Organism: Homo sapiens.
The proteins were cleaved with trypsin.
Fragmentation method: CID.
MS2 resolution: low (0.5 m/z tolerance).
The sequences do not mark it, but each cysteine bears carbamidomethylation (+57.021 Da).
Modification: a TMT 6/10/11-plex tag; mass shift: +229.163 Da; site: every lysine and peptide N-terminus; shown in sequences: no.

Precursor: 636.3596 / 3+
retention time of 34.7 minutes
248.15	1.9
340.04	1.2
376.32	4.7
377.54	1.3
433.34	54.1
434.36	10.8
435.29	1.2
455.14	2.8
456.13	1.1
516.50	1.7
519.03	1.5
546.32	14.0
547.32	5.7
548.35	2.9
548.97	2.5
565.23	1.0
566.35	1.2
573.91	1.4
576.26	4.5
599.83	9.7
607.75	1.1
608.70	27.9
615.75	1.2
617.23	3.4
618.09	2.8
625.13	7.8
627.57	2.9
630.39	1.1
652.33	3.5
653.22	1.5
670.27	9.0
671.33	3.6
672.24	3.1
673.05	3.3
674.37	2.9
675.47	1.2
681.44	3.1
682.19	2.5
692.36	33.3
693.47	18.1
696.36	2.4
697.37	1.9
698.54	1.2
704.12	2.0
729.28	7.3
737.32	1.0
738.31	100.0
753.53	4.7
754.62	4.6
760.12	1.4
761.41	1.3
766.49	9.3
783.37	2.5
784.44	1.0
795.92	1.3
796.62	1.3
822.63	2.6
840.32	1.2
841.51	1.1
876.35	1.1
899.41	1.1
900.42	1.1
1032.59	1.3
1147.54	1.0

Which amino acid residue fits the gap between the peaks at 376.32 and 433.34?
Gap 57.02: glycine (G), residue mass 57.02.

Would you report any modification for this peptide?
None.

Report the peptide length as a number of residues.
Number of residues: 13.

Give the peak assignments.
376.32 y1 | 433.34 y2 | 434.36 y2 13C | 546.32 y3 | 547.32 y3 13C | 608.70 y9 2+ or b9-H2O 2+ | 617.23 b9 2+ | 681.44 b10 2+ | 692.36 b4 | 693.47 b4 13C | 738.31 b11 2+

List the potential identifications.
FTTIPNQDSQLGK, probability 0.99